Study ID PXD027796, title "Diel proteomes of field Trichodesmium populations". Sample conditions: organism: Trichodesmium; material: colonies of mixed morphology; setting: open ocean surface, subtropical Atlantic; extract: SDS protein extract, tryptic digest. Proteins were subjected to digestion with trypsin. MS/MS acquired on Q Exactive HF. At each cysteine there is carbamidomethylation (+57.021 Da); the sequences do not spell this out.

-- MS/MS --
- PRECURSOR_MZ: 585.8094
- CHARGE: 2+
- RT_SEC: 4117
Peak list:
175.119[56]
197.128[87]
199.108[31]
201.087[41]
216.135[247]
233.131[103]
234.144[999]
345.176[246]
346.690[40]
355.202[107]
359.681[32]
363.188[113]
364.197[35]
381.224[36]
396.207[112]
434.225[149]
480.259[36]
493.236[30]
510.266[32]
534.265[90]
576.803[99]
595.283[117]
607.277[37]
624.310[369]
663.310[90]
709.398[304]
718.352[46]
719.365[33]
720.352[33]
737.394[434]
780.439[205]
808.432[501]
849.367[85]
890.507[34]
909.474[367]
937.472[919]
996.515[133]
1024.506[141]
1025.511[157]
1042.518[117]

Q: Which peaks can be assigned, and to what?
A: {"234.14": "y2+", "363.19": "y3+", "434.23": "y4+", "381.22": "b3+", "510.27": "b4+", "624.31": "b5+", "737.39": "b6+", "808.43": "b7+", "937.47": "b8+", "1024.51": "b9+", "216.14": "y2-H2O+", "345.18": "y3-H2O+", "364.20": "b3-NH3+", "493.24": "b4-NH3+", "607.28": "b5-NH3+", "396.21": "b7-NH3++", "197.13": "a2+", "709.40": "a6+", "780.44": "a7+", "909.47": "a8+", "996.52": "a9+", "576.80": "parent-H2O++", "201.09": "int(AE)", "1025.51": "b9+ isotope"}

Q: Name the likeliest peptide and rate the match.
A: [-17.0265]-QLRENIAESK
Estimated confidence: firm
Competing matches: none close